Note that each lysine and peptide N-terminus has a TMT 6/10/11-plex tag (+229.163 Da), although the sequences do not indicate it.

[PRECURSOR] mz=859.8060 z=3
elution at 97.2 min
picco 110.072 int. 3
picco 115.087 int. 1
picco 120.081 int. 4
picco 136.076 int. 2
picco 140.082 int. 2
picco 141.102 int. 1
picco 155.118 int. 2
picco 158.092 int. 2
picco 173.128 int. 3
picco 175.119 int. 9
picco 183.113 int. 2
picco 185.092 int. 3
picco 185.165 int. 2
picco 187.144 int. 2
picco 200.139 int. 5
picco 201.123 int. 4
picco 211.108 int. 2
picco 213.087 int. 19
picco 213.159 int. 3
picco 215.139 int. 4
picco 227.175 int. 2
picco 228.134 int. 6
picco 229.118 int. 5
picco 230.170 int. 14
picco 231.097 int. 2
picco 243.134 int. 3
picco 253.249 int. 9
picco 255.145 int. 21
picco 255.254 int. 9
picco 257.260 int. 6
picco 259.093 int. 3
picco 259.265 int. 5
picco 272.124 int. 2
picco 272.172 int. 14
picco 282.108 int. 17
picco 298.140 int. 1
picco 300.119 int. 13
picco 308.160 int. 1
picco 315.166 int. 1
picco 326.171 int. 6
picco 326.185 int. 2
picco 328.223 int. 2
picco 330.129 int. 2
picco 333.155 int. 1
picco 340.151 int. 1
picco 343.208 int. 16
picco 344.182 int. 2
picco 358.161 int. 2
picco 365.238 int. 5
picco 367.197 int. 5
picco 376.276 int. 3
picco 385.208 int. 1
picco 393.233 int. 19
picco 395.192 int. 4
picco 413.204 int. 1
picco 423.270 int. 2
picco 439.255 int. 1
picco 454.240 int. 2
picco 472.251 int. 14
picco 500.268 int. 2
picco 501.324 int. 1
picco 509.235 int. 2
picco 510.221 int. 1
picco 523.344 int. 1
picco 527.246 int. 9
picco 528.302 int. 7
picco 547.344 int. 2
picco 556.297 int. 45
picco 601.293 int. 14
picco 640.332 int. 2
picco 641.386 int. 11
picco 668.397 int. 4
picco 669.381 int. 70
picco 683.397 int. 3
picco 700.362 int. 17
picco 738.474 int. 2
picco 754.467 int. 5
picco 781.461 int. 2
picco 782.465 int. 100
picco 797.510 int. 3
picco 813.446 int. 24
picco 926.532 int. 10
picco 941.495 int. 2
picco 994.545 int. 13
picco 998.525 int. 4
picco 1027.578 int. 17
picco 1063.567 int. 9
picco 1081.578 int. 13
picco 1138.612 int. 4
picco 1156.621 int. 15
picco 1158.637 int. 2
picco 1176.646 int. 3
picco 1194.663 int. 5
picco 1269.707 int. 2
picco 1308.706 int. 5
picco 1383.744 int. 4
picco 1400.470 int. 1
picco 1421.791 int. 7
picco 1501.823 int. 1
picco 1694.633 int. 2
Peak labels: 136.08 = Y immonium; 158.09 = y1-NH3; 173.13 = int(SL-CO); 175.12 = y1; 183.11 = int(SL-H2O); 185.09 = int(PD-CO); 185.17 = int(LV-CO); 187.14 = int(TL-CO); 200.14 = int(LN-CO); 201.12 = int(SL); 211.11 = int(VE-H2O); 213.09 = int(PD); 213.16 = int(LV); 215.14 = int(TL); 227.18 = int(IL); 228.13 = int(LN); 229.12 = int(VE); 230.17 = tag ion; 231.10 = int(ET); 243.13 = int(LE); 255.15 = y2-NH3; 259.09 = int(EE); 272.17 = y2; 282.11 = int(PDS-H2O); 298.14 = int(EAP); 300.12 = int(PDS); 315.17 = int(SLN); 326.17 = int(LPD); 326.19 = y3-NH3; 328.22 = int(TLL); 330.13 = int(EEA); 340.15 = int(VEE-H2O); 343.21 = y3; 344.18 = int(LET); 358.16 = int(VEE); 365.24 = a1; 393.23 = b1; 413.20 = int(LPDS); 439.26 = int(ILPD); 454.24 = y4-H2O; 472.25 = y4; 527.25 = int(PDSLN); 528.30 = a2; 556.30 = b2; 601.29 = y5; 640.33 = int(PDSLNL); 641.39 = a3; 669.38 = b3; 700.36 = y6; 754.47 = a4; 782.47 = b4; 813.45 = y7; 926.53 = y8; 994.55 = b6; 1027.58 = y9; 1063.57 = b7-H2O; 1081.58 = b7; 1138.61 = y10-H2O; 1156.62 = y10; 1176.65 = b8-H2O; 1194.66 = b8; 1269.71 = y11; 1308.71 = b9; 1383.74 = y12; 1421.79 = b10
Proposed peptide: YYILPDSLNLETLLVEEAPR (near certain)
Modified residues: only the fixed ones
Explained intensity: 87%
Bonds covered: 18 of 19
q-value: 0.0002
Neutral mass: 2576.396 Da

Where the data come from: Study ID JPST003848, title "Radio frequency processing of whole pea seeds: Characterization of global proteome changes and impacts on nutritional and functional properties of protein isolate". Source organism: Lathyrus oleraceus subsp. oleraceus. The digest was prepared with trypsin. Mass spectrometer used: Q Exactive.